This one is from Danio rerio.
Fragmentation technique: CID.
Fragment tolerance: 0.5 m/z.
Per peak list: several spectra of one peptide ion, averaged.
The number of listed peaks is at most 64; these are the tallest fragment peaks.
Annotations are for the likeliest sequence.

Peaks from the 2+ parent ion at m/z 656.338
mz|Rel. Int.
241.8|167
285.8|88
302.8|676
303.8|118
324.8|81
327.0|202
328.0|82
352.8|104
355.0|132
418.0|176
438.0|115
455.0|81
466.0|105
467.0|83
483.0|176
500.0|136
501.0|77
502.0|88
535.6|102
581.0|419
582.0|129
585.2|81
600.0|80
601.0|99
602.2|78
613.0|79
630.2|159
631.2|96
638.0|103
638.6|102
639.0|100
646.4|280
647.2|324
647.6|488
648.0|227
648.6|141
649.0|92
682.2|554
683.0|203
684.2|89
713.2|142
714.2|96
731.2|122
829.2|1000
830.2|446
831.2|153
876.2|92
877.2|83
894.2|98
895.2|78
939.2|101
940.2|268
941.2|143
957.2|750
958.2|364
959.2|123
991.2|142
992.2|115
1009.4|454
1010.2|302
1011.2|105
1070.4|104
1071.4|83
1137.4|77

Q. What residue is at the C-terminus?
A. That is arginine (R).

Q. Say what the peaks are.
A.
* 302.8 = y2 +QR
* 418.0 = y3 +D
* 581.0 = y4 +Y
* 682.2 = y5 +T
* 829.2 = y6 +F
* 957.2 = y7 +Q
* 1070.4 = y8 +I
* 535.6 = y8 2+
* 600.0 = y10 2+ +GA
* 241.8 = b3 +IGA
* 355.0 = b4 +I
* 483.0 = b5 +Q
* 630.2 = b6 +F
* 731.2 = b7 +T
* 894.2 = b8 +Y
* 1009.4 = b9 +D
* 1137.4 = b10 +Q
* 939.2 = y7-H2O
* 940.2 = y7-NH3
* 466.0 = b5-NH3
* 613.0 = b6-NH3
* 713.2 = b7-H2O
* 876.2 = b8-H2O
* 991.2 = b9-H2O
* 327.0 = a4
* 647.6 = prec-H2O 2+
* 582.0 = y4 13C
* 830.2 = y6 13C
* 941.2 = y7-NH3 13C
* 958.2 = y7 13C
* 1071.4 = y8 13C

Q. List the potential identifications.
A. IGAIQFTYDQR (confidence 0.99)

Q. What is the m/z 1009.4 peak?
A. The ion b9 accounts for m/z 1009.4: the first 9 residues (IGAIQFTYD), charge 1+.

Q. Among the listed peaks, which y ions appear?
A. y2, y3, y4, y5, y6, y7, y8 and y10.